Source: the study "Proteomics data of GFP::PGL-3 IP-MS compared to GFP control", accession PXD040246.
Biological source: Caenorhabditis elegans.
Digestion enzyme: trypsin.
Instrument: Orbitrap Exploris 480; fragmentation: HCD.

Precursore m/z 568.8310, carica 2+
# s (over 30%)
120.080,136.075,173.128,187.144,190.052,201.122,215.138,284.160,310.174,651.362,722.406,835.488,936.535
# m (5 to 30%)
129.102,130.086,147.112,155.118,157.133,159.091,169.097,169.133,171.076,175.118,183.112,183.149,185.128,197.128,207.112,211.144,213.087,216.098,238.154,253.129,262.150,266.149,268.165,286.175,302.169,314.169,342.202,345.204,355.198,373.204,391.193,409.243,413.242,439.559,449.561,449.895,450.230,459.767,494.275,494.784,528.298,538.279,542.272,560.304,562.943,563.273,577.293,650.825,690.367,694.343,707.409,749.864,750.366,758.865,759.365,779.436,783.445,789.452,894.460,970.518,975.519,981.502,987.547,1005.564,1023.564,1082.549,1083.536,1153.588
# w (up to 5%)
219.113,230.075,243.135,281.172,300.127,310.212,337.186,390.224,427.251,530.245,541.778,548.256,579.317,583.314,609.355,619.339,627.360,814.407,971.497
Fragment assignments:
- y_1 +K, 147.112
- y_2 +Y, 310.174
- y_3 +V, 409.243
- y_4 +E, 538.279
- y_5 +I, 651.362
- y_6 +A, 722.406
- y_7 +L, 835.488
- y_8 +T, 936.535
- y_9 +S, 1023.564
- b_2 +LS, 201.122
- b_3 +T, 302.169
- y_1-H2O, 129.102
- y_1-NH3, 130.086
- y_8-H2O^2+, 459.767
- y_9-H2O, 1005.564
- b_2-H2O, 183.112
- b_3-H2O, 284.160
- a_2, 173.128
- TLA-H2O internal, 268.165
- TLA internal, 286.175
- AIE internal, 314.169
- IEV internal, 342.202
- STLA internal, 373.204
- LAIE internal, 427.251
- immonium Y, 136.075
Likeliest peptide: LSTLAIEVYK (prob. 99%)
Modified residues: none; Formula: C53H89N11O16; Monoisotopic mass: 1135.6489 Da; Error: -1.3 ppm; Intensity explained: 46%; Backbone bonds with an ion: 9 of 9; From protein: Cell division cycle protein 23 homolog (mat-3, Q19294); Residues: 385-394; Protein's organism: Caenorhabditis elegans; Precursor neutral mass: 1135.647 Da